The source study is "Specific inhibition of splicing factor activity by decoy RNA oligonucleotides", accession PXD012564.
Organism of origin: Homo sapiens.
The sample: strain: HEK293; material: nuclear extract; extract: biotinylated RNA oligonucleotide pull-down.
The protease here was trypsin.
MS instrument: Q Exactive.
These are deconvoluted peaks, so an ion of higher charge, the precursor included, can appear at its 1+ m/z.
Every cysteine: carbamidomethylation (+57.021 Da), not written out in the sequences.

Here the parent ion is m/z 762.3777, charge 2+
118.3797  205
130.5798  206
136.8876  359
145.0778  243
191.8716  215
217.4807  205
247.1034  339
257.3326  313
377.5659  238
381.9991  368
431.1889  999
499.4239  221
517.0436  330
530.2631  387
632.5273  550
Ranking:
#1 GVLSAFNFGTVPSNN | 0.60
#2 something else | 0.40
Fragment ions:
247.10 → y2 +NN
431.19 → y4 +PS
530.26 → y5 +V